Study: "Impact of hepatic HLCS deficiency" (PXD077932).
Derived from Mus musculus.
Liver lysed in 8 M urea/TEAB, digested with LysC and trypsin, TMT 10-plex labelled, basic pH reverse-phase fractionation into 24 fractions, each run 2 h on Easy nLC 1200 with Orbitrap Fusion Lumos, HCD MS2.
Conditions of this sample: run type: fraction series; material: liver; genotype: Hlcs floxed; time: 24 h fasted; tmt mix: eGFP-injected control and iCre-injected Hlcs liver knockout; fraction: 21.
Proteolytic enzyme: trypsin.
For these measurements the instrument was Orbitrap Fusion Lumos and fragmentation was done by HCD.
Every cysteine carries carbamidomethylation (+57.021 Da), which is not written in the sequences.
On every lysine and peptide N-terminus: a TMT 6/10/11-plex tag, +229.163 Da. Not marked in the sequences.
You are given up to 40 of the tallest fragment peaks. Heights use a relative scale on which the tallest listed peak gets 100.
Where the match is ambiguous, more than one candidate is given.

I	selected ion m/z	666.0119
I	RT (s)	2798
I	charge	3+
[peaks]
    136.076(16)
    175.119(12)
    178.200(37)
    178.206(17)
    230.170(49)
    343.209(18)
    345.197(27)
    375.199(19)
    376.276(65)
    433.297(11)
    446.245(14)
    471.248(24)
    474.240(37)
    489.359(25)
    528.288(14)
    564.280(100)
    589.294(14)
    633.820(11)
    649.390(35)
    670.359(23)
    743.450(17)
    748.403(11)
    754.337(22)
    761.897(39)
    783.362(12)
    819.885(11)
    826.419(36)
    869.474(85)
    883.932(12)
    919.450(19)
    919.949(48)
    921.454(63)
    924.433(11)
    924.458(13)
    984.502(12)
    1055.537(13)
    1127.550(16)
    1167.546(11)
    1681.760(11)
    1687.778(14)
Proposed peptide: DEPVRDAN(+0.98)GYCIK
P(correct): 0.99
Not ruled out: n/a
Precursor mass error: +0.1 ppm; Matched intensity: 63%; Bond coverage: 9 of 12; Protein's organism: Mus musculus; Neutral mass: 1995.014 Da; Residues whose order the peaks leave open: P3-V4, R5-D6, G9-Y10
Matched peaks:
mz,ion
376.276,y1
489.359,y2
649.390,y3
869.474,y5
984.502,y6
1055.537,y7
761.897,y11(2+)
826.419,y12(2+)
345.197,b1
474.240,b2
670.359,b4
471.248,b6(2+)
1127.550,b8
564.280,b8(2+)
754.337,b11(2+)
924.458,b6-NH3
1167.546,b9-NH3
446.245,a2
136.076,immonium Y
230.170,cleaved tag